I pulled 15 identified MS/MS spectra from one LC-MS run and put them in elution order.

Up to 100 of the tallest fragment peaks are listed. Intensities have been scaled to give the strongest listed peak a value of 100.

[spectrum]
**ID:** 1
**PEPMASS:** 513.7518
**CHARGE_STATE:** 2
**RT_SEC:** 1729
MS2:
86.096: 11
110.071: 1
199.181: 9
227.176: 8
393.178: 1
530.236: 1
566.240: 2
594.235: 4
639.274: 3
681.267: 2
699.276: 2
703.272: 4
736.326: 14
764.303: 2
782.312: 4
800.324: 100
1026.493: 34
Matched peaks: [(703.272, "y(6)"), (800.324, "y(7)"), (227.176, "b(2)"), (639.274, "y(6)-CH4SO"), (736.326, "y(7)-CH4SO"), (782.312, "y(7)-H2O"), (199.181, "a(2)"), (1026.493, "p"), (594.235, "int(PPM[Oxidation]DH)"), (681.267, "int(PPM[Oxidation]DHS)"), (86.096, "imm(L/I)"), (110.071, "imm(H)")]
Potential peptides:
- ILPPM[Oxidation]DHST (confidence 0.90)
Molecular formula: C44H71N11O15S
Share of listed intensity explained: 96%

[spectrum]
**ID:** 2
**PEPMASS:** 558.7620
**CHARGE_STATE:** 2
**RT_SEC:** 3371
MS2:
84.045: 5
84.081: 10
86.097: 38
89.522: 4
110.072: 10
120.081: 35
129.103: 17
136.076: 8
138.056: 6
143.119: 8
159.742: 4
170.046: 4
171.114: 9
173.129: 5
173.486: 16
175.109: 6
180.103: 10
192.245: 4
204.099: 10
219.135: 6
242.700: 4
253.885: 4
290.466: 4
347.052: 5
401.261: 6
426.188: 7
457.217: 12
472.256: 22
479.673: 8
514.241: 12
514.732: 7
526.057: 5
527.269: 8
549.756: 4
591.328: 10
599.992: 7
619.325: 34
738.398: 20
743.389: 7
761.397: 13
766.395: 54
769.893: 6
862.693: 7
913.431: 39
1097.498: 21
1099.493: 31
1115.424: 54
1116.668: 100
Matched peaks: [(204.099, "y(2)"), (472.256, "b(4)"), (619.325, "b(5)"), (766.395, "b(6)"), (913.431, "b(7)"), (457.217, "b(7)(2+)"), (514.241, "b(8)(2+)"), (591.328, "a(5)"), (738.398, "a(6)"), (549.756, "p-H2O(2+)"), (84.045, "imm(E-H2O)"), (120.081, "imm(F)")]
Potential peptides:
- RVSEFFM[Oxidation]NA (confidence 0.99)
Molecular formula: C49H73N13O15S
Share of listed intensity explained: 35%

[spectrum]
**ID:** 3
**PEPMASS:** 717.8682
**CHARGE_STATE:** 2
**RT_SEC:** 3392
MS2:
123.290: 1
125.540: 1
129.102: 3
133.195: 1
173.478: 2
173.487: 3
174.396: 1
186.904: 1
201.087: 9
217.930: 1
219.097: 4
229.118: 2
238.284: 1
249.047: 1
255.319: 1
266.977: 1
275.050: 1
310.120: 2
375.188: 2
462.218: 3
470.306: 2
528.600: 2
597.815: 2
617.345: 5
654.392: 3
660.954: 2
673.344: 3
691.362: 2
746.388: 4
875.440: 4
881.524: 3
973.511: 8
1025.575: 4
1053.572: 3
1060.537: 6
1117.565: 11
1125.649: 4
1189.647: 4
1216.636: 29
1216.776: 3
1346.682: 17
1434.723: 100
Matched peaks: [(219.097, "y(2)"), (375.188, "y(4)"), (462.218, "y(5)"), (470.306, "b(4)"), (617.345, "b(5)"), (746.388, "b(6)"), (973.511, "b(8)"), (1060.537, "b(9)"), (1117.565, "b(10)"), (1216.636, "b(11)"), (673.344, "b(12)(2+)"), (201.087, "y(2)-H2O"), (1053.572, "b(10)-CH4SO"), (1434.723, "p")]
Potential peptides:
- RLSLM[Oxidation]EQVSGVEA (confidence 0.99)
Molecular formula: C59H103N17O22S
Share of listed intensity explained: 72%

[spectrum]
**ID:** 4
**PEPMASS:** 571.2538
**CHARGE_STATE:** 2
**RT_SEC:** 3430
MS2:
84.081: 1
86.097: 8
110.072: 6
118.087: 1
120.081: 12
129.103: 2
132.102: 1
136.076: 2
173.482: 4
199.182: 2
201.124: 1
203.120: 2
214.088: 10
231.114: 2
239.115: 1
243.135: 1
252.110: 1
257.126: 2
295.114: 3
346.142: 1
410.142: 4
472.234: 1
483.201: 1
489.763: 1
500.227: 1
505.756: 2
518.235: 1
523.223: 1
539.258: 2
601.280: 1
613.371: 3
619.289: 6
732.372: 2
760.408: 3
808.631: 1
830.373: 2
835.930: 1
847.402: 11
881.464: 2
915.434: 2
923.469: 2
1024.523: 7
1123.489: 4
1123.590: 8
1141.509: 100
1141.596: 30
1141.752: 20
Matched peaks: [(257.126, "y(2)"), (518.235, "y(4)"), (619.289, "y(5)"), (732.372, "y(6)"), (847.402, "y(7)"), (295.114, "b(2)"), (410.142, "b(3)"), (523.223, "b(4)"), (239.115, "y(2)-H2O"), (500.227, "y(4)-H2O"), (601.280, "y(5)-H2O"), (830.373, "y(7)-NH3"), (231.114, "b(2)-CH4SO"), (346.142, "b(3)-CH4SO"), (539.258, "p-CH4SO(2+)"), (1141.509, "p"), (86.097, "imm(L/I)"), (110.072, "imm(H)"), (120.081, "imm(F)")]
Potential peptides:
- FM[Oxidation]DLTFNHT (confidence 0.99)
Molecular formula: C51H72N12O16S
Share of listed intensity explained: 59%
Likely interfering peptide: RLITEM[Oxidation]YTV (2+), giving y(1) 118.087, b(5) 613.371, b(6) 760.408, b(7) 923.469, b(8) 1024.523

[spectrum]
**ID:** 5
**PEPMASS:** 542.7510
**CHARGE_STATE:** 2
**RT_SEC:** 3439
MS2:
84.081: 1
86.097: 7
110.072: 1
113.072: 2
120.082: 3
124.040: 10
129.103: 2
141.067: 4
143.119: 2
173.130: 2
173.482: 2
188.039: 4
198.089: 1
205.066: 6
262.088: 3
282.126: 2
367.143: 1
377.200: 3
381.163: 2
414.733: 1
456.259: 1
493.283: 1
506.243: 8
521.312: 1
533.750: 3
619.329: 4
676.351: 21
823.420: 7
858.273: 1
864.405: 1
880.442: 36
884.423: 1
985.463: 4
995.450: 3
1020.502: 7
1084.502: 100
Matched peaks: [(377.200, "y(3)"), (506.243, "y(4)"), (619.329, "y(5)"), (676.351, "y(6)"), (823.420, "y(7)"), (880.442, "y(8)"), (205.066, "b(2)"), (262.088, "b(3)"), (864.405, "b(8)"), (995.450, "b(9)"), (141.067, "b(2)-CH4SO"), (198.089, "b(3)-CH4SO"), (533.750, "p-H2O(2+)"), (1084.502, "p"), (456.259, "int(GLER)"), (86.097, "imm(L/I)"), (120.082, "imm(F)")]
Potential peptides:
- GM[Oxidation]GFGLERMA (confidence 0.99)
Molecular formula: C45H73N13O14S2
Share of listed intensity explained: 81%

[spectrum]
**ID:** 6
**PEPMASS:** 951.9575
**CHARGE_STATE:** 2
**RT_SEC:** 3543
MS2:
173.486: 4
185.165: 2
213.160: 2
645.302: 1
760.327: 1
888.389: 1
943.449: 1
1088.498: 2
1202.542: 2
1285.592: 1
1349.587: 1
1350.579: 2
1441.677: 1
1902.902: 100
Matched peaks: [(645.302, "y(5)"), (760.327, "y(6)"), (888.389, "y(7)"), (1088.498, "y(9)"), (1202.542, "y(10)"), (1349.587, "y(11)"), (213.160, "b(2)"), (1441.677, "y(13)-CH4SO"), (185.165, "a(2)"), (943.449, "p-NH3(2+)"), (1902.902, "p")]
Potential peptides:
- VLANGVM[Oxidation]NSLQDRYGSY (confidence 0.90)
Molecular formula: C81H127N23O28S
Share of listed intensity explained: 93%

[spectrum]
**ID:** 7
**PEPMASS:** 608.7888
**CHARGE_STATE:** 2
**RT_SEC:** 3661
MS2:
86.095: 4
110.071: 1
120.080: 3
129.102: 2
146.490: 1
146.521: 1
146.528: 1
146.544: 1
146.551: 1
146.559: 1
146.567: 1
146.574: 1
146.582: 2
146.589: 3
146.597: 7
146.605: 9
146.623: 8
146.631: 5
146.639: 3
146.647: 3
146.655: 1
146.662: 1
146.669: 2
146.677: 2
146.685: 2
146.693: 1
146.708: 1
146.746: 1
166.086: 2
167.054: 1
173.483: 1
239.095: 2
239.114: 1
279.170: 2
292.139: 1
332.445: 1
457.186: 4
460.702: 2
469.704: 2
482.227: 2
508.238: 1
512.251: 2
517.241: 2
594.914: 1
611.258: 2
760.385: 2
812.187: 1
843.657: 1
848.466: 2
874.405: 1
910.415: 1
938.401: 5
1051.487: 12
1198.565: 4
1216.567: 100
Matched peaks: [(166.086, "y(1)"), (279.170, "y(2)"), (760.385, "y(7)"), (457.186, "b(4)"), (611.258, "b(6)"), (938.401, "b(9)"), (469.704, "b(9)(2+)"), (1051.487, "b(10)"), (292.139, "b(3)-CH4SO"), (874.405, "b(9)-CH4SO"), (460.702, "b(9)-H2O(2+)"), (517.241, "b(10)-H2O(2+)"), (1216.567, "p"), (86.095, "imm(L/I)"), (110.071, "imm(H)"), (120.080, "imm(F)")]
Potential peptides:
- AM[Oxidation]HTPGPTELF (confidence 0.90)
Molecular formula: C54H81N13O17S
Share of listed intensity explained: 63%

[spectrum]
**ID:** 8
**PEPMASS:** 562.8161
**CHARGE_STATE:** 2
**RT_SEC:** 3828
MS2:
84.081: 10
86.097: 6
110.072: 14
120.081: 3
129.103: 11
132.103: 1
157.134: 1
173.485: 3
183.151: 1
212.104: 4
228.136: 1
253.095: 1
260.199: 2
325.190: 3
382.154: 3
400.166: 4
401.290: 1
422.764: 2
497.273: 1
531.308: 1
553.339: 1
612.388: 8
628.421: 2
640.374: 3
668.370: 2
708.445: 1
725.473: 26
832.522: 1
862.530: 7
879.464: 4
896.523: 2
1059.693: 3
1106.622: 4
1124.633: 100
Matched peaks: [(132.103, "y(1)"), (401.290, "y(3)"), (628.421, "y(5)"), (725.473, "y(6)"), (862.530, "y(7)"), (400.166, "b(3)"), (497.273, "b(8)(2+)"), (708.445, "y(6)-NH3"), (382.154, "b(3)-H2O"), (1124.633, "p"), (325.190, "int(PNI)"), (86.097, "imm(L/I)"), (110.072, "imm(H)"), (120.081, "imm(F)")]
Potential peptides:
- FDHPNIIRL (confidence 0.99)
Molecular formula: C52H81N15O13
Share of listed intensity explained: 72%

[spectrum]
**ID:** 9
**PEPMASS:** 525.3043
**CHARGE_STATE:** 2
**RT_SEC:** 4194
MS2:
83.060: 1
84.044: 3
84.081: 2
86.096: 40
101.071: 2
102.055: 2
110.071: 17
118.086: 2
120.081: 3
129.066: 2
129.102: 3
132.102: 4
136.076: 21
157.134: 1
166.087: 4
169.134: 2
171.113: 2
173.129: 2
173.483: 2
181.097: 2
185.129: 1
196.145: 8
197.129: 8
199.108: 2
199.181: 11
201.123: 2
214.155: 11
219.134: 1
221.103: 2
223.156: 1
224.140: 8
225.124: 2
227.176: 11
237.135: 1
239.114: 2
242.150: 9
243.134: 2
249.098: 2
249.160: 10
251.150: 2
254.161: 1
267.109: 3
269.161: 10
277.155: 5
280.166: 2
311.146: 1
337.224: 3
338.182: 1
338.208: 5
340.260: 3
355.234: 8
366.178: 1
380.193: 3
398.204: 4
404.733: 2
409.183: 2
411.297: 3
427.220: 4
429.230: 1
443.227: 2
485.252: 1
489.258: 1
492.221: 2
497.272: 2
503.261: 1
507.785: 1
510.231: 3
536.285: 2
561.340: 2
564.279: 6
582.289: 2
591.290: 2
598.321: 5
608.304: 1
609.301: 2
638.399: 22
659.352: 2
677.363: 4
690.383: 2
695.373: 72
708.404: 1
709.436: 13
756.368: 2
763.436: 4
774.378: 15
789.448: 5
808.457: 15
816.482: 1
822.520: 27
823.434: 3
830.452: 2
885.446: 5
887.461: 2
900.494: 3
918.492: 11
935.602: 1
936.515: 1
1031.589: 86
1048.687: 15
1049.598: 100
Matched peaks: [(132.102, "y(1)"), (269.161, "y(2)"), (398.204, "y(3)"), (497.272, "y(4)"), (598.321, "y(5)"), (695.373, "y(6)"), (808.457, "y(7)"), (404.733, "y(7)(2+)"), (242.150, "b(2)"), (355.234, "b(3)"), (251.150, "y(2)-H2O"), (380.193, "y(3)-H2O"), (677.363, "y(6)-H2O"), (224.140, "b(2)-H2O"), (225.124, "b(2)-NH3"), (337.224, "b(3)-H2O"), (338.208, "b(3)-NH3"), (763.436, "b(7)-H2O"), (900.494, "b(8)-H2O"), (101.071, "a(1)"), (214.155, "a(2)"), (1049.598, "p"), (366.178, "int(VEH)"), (427.220, "int(PTVE)"), (564.279, "int(PTVEH)"), (84.044, "imm(E-H2O)"), (86.096, "imm(L/I)"), (102.055, "imm(E)"), (110.071, "imm(H)")]
Potential peptides:
- QLLPTVEHL (confidence 0.99)
Molecular formula: C48H80N12O14
Share of listed intensity explained: 48%
Likely interfering peptide: LLLAPRPVAV (2+), giving y(1) 118.086, b(2) 227.176, b(3) 340.260, b(4) 411.297, y(6) 638.399, y(7) 709.436, y(8) 822.520, y(9) 935.602

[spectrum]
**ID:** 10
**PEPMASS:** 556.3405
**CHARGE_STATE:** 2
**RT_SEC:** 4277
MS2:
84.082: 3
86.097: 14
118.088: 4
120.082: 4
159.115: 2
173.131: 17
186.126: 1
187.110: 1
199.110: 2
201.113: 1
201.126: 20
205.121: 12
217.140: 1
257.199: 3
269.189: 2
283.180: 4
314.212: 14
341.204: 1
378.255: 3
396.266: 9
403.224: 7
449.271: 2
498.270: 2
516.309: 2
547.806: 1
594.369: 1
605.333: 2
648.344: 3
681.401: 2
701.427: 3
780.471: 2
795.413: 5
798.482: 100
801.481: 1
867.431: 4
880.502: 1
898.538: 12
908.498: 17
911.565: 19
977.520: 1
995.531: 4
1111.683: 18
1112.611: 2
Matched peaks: [(118.088, "y(1)"), (205.121, "y(2)"), (403.224, "y(4)"), (516.309, "y(5)"), (701.427, "y(7)"), (798.482, "y(8)"), (911.565, "y(9)"), (201.126, "b(2)"), (314.212, "b(3)"), (187.110, "y(2)-H2O"), (780.471, "y(8)-H2O"), (173.131, "a(2)"), (1111.683, "p"), (186.126, "int(GK)"), (199.110, "int(PT)"), (283.180, "int(PGK)"), (396.266, "int(LPGK)"), (594.369, "int(PGKLPT)"), (84.082, "imm(K-NH3)"), (86.097, "imm(L/I)")]
Potential peptides:
- SLLPGKLPTSV (confidence 0.99)
Molecular formula: C51H90N12O15
Share of listed intensity explained: 77%
Likely interfering peptide: KIYNEFISV (2+), giving b(5) 648.344, b(6) 795.413, b(7) 908.498, b(8) 995.531

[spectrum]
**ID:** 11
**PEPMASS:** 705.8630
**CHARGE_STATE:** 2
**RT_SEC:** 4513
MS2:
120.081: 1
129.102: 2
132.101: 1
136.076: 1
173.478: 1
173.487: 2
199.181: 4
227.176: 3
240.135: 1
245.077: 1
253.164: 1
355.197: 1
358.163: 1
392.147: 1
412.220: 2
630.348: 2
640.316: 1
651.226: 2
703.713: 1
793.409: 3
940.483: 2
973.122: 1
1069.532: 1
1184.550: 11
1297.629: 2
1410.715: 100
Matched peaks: [(132.101, "y(1)"), (630.348, "y(6)"), (793.409, "y(7)"), (940.483, "y(8)"), (1069.532, "y(9)"), (1184.550, "y(10)"), (1297.629, "y(11)"), (227.176, "b(2)"), (640.316, "b(11)(2+)"), (199.181, "a(2)"), (1410.715, "p"), (355.197, "int(PEK)"), (358.163, "int(LDE)"), (392.147, "int(DEF)"), (412.220, "int(GPEK)"), (120.081, "imm(F)"), (136.076, "imm(Y)")]
Potential peptides:
- ILDEFYGPEKSL (confidence 0.99)
Molecular formula: C66H99N13O21
Share of listed intensity explained: 91%

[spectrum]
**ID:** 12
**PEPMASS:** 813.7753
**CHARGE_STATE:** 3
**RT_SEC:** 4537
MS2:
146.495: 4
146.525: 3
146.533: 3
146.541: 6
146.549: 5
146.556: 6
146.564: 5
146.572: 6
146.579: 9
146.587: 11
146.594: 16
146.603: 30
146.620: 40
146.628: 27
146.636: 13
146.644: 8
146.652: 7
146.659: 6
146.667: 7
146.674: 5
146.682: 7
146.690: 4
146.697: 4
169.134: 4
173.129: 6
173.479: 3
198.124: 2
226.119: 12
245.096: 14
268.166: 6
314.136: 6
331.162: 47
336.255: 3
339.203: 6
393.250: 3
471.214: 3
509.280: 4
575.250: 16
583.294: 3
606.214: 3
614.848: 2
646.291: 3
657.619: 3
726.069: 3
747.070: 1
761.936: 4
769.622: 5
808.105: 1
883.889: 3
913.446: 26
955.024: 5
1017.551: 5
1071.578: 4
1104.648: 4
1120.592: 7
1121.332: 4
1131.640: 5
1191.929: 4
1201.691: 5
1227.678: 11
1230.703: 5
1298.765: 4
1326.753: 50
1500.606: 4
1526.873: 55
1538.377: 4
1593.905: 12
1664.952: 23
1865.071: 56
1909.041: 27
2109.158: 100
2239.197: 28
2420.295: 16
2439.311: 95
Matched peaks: [(331.162, "y(3)"), (575.250, "y(5)"), (646.291, "y(6)"), (913.446, "y(9)"), (1071.578, "y(20)(2+)"), (2239.197, "y(21)"), (747.070, "y(21)(3+)"), (1526.873, "b(14)"), (1865.071, "b(18)"), (2109.158, "b(20)"), (314.136, "y(3)-NH3"), (173.129, "a(2)"), (808.105, "p-NH3(3+)"), (2439.311, "p"), (268.166, "int(PVA)"), (339.203, "int(PVAA)"), (583.294, "int(PVAAPM[Oxidation])")]
Potential peptides:
- SLPPPAQRLQEPLVPVAAPM[Oxidation]PQS (confidence 0.90)
Molecular formula: C109H179N29O32S
Share of listed intensity explained: 48%

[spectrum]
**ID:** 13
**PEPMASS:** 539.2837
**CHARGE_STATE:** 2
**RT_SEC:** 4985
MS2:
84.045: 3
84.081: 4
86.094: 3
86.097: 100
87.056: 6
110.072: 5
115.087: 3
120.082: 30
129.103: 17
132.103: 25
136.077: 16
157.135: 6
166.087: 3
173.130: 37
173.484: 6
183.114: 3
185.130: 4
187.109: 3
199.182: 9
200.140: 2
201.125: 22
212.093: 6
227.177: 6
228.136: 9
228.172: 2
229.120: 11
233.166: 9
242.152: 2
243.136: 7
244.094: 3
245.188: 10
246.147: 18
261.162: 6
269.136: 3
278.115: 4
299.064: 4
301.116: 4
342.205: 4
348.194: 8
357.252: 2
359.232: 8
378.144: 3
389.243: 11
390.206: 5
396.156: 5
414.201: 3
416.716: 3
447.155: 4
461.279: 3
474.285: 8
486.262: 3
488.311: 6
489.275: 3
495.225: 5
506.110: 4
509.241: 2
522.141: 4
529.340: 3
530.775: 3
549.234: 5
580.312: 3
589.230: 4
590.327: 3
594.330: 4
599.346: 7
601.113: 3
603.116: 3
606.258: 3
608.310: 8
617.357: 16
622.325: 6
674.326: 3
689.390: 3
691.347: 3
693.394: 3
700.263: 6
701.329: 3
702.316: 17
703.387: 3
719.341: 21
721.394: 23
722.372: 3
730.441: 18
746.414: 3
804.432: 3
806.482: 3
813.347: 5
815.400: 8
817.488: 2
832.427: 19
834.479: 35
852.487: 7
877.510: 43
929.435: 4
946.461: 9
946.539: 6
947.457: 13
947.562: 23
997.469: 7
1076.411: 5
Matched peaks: [(132.103, "y(1)"), (246.147, "y(2)"), (359.232, "y(3)"), (529.340, "y(5)"), (549.234, "b(5)"), (606.258, "b(6)"), (719.341, "b(7)"), (832.427, "b(8)"), (228.136, "y(2)-H2O"), (229.120, "y(2)-NH3"), (342.205, "y(3)-NH3"), (589.230, "b(6)-NH3"), (701.329, "b(7)-H2O"), (702.316, "b(7)-NH3"), (815.400, "b(8)-NH3"), (929.435, "b(9)-NH3"), (115.087, "a(2)"), (691.347, "a(7)"), (804.432, "a(8)"), (530.775, "p-NH3(2+)"), (301.116, "int(NEG)"), (414.201, "int(NEGI)"), (84.045, "imm(E-H2O)"), (86.097, "imm(L/I)"), (87.056, "imm(N)"), (136.077, "imm(Y)")]
Potential peptides:
- AAYNEGIINL (confidence 0.99)
Molecular formula: C48H76N12O16
Share of listed intensity explained: 35%
Likely interfering peptide: SLFLEVKEL (2+), giving b(2) 201.125, b(3) 348.194, y(3) 389.243, b(4) 461.279, y(4) 488.311, b(5) 590.327, y(5) 617.357, b(6) 689.390, y(6) 730.441, b(7) 817.488, y(7) 877.510, b(8) 946.539

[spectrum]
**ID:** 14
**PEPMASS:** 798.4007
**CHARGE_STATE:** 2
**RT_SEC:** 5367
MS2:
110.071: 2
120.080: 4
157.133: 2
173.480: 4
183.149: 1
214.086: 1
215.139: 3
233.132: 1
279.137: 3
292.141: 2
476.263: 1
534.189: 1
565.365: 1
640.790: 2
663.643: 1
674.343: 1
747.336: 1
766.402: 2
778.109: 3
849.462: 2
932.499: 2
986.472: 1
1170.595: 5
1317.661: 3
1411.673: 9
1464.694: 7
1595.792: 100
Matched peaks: [(279.137, "y(2)"), (747.336, "y(6)"), (1411.673, "y(12)"), (476.263, "b(5)"), (849.462, "b(8)"), (1170.595, "b(11)"), (1317.661, "b(12)"), (1464.694, "b(13)"), (215.139, "y(2)-CH4SO"), (932.499, "b(9)-H2O"), (157.133, "a(2)"), (766.402, "p-CH4SO(2+)"), (1595.792, "p"), (292.141, "int(PGH)"), (110.071, "imm(H)"), (120.080, "imm(F)")]
Potential peptides:
- ALPGHPLYTYGFM[Oxidation]L (confidence 0.90)
Molecular formula: C77H110N16O19S
Share of listed intensity explained: 89%

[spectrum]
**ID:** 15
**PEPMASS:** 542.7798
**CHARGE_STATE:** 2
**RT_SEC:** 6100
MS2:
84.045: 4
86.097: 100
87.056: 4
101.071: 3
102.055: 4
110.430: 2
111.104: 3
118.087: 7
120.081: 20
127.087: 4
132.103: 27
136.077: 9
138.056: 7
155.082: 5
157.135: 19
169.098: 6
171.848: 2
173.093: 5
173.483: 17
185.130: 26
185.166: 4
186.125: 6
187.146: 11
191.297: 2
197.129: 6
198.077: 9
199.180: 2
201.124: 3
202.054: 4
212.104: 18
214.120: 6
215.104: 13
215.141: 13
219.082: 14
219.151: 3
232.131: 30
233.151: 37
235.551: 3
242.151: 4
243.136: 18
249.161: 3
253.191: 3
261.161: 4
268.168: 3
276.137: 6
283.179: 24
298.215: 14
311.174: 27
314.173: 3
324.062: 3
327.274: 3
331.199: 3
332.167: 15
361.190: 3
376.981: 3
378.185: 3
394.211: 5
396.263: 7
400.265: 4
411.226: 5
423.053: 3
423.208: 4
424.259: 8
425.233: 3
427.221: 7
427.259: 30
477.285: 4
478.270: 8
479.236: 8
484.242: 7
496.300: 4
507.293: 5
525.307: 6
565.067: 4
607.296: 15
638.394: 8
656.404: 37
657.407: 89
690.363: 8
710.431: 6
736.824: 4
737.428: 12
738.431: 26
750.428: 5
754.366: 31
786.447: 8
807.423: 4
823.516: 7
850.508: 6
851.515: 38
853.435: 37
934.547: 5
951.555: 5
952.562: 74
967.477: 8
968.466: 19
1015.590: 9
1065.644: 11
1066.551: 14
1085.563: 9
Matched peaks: [(118.087, "y(1)"), (232.131, "y(2)"), (331.199, "y(3)"), (478.270, "y(4)"), (219.082, "b(2)"), (332.167, "b(3)"), (479.236, "b(4)"), (607.296, "b(5)"), (754.366, "b(6)"), (853.435, "b(7)"), (967.477, "b(8)"), (214.120, "y(2)-H2O"), (215.104, "y(2)-NH3"), (314.173, "y(3)-NH3"), (155.082, "b(2)-CH4SO"), (268.168, "b(3)-CH4SO"), (690.363, "b(6)-CH4SO"), (361.190, "int(FVN)"), (423.208, "int(FQF)"), (84.045, "imm(Q-NH3)"), (86.097, "imm(L/I)"), (87.056, "imm(N)"), (101.071, "imm(Q)"), (120.081, "imm(F)")]
Potential peptides:
- AM[Oxidation]LFQFVNV (confidence 0.99)
Molecular formula: C51H77N11O13S
Share of listed intensity explained: 29%
Likely interfering peptide: ALLEPGGVLTI (2+), giving y(1) 132.103, b(2) 185.130, y(2) 233.151, b(3) 298.215, b(4) 427.259, y(7) 656.404, b(8) 737.428, b(9) 850.508, b(10) 951.555

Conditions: The material is from Homo sapiens. There was no protease digestion in this experiment. What were the spectra measured on? Orbitrap Fusion.